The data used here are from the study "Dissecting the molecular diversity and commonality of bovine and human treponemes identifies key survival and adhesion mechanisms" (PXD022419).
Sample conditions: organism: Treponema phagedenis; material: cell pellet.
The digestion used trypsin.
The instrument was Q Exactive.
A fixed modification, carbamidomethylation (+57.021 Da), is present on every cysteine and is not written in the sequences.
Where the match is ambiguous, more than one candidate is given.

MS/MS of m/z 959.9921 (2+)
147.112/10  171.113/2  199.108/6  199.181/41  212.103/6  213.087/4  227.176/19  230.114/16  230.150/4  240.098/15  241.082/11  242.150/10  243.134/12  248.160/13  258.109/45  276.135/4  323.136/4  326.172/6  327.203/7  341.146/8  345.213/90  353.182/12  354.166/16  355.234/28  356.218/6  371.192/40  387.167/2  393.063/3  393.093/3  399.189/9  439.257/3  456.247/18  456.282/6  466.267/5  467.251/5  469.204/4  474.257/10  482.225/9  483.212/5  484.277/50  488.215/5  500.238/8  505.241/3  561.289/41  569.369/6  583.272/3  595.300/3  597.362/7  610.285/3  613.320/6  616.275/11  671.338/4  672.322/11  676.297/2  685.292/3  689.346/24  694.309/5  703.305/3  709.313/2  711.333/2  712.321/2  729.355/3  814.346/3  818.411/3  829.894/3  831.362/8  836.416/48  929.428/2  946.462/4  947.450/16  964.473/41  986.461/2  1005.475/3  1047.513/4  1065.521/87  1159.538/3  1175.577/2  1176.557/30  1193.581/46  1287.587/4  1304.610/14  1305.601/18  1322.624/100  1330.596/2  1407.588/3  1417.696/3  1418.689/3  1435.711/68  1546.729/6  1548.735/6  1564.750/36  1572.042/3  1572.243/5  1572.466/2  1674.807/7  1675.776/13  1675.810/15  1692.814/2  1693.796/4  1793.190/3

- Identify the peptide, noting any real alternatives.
  LIQELEQTQFQSEPTK - confident

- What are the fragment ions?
  1322.624 y(11), 345.213 y(3), 1065.521 y(9), 1435.711 y(12), 484.277 b(4), 836.416 y(7), 1193.581 y(10), 258.109 internal QE, 964.473 y(8), 199.181 a(2), 561.289 y(5), 371.192 internal IQE, 1564.750 y(13), 1176.557 y(10)-NH3, 355.234 b(3), 689.346 y(6), 227.176 b(2), 1305.601 y(11)-NH3, 456.247 y(4)-H2O, 230.114 internal QT, 947.450 y(8)-NH3, 240.098 internal QE-H2O, 1304.610 y(11)-H2O, 248.160 y(2), 1675.776 y(14)-NH3, 243.134 internal EL, 353.182 internal IQE-H2O, 672.322 y(6)-NH3, 242.150 internal IQ, 147.112 y(1), 474.257 y(4), 500.238 internal QELE, 1674.807 y(14)-H2O, 327.203 y(3)-H2O, 597.362 b(5), 212.103 internal QT-H2O, 199.108 internal PT, 1546.729 y(13)-H2O, 456.282 a(4), 569.369 a(5), 467.251 b(4)-NH3, 466.267 b(4)-H2O, 276.135 internal QF, 946.462 y(8)-H2O, 671.338 y(6)-H2O, 230.150 y(2)-H2O, 1047.513 y(9)-H2O, 1418.689 y(12)-NH3, 505.241 internal QTQF, 1417.696 y(12)-H2O, 818.411 y(7)-H2O, 1692.814 y(14), 1175.577 y(10)-H2O, 171.113 internal PT-CO

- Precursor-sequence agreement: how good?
  Calculated m/z: 959.9915; error: +0.7 ppm.

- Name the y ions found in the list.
  y1, y2, y3, y4, y5, y6, y7, y8, y9, y10, y11, y12, y13 and y14.